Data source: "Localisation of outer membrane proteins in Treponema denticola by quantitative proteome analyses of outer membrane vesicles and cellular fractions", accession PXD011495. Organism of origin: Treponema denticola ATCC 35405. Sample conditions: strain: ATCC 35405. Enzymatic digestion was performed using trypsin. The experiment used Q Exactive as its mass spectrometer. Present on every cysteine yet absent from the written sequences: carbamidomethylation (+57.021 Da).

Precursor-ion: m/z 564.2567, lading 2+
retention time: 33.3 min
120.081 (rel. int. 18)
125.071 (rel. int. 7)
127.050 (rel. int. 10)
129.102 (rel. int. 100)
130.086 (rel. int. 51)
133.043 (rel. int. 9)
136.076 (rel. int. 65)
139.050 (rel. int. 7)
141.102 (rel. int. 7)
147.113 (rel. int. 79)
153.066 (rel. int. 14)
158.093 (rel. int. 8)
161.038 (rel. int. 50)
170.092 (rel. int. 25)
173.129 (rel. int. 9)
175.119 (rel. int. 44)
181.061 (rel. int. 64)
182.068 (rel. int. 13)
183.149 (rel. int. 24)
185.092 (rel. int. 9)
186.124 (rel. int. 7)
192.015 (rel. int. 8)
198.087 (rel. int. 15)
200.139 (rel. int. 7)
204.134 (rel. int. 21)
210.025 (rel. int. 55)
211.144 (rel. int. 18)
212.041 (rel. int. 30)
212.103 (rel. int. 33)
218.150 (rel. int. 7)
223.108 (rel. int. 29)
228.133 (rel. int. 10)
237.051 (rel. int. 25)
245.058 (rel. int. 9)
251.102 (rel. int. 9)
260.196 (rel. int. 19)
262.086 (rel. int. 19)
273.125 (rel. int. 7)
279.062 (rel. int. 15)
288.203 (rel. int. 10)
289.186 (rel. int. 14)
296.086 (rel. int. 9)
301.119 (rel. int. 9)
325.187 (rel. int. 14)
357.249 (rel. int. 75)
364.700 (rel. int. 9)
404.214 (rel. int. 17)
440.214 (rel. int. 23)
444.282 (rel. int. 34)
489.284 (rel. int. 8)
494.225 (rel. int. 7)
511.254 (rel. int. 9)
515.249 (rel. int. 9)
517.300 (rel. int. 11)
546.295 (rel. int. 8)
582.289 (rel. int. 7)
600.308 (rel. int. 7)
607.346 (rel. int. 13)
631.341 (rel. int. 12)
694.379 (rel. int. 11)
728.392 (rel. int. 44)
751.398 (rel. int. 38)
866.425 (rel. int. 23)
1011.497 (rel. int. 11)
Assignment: NM(ox)DGSYSPLK
Confidence: very strong
Formula: C47H74N12O18S
Bond coverage: 8 of 9
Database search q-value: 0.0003
From protein: Alanine--tRNA ligase (alaS, P61708)
Residues: 217-226
Organism: Treponema denticola
Fragment assignments:
129.10	y1-H2O
130.09	y1-NH3
136.08	immonium Y
147.11	y1
198.09	b2-CH4SO
245.06	b2-NH3
260.20	y2
262.09	b2
357.25	y3
444.28	y4
607.35	y5
694.38	y6
751.40	y7
866.43	y8